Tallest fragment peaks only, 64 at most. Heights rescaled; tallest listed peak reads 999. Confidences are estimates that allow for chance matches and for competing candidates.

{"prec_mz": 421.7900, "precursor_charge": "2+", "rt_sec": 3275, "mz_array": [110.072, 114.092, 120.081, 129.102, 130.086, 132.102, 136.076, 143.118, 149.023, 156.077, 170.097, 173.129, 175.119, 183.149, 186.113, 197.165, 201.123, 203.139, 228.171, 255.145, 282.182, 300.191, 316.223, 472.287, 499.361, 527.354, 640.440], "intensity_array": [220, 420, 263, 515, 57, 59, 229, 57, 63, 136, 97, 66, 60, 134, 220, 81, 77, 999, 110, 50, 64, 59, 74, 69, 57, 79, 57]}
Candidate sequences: {"VTVKVIAI": "almost certain"}
Modifications: none; Elemental formula: C40H75N9O10; Share of listed intensity explained: 46%; Bonds covered: 5 of 7; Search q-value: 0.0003; Species: Equus caballus; Precursor neutral mass: 841.565 Da; Termini: one end was not made by the enzyme; Order not shown by the fragments: V1-T2, K4-V5
What each peak is: 114.092 (y(1)-H2O) | 132.102 (y(1)) | 173.129 (a(2)) | 201.123 (b(2)) | 203.139 (y(2)) | 282.182 (b(3)-H2O) | 300.191 (b(3)) | 316.223 (y(3)) | 499.361 (a(5)) | 527.354 (b(5)) | 640.440 (b(6))

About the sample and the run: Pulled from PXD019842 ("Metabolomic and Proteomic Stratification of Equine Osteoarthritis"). Species: Equus caballus. Experimental condition: material: synovial fluid; extract: ProteoMiner depleted. The digestion used trypsin. Instrument for these spectra: Q Exactive.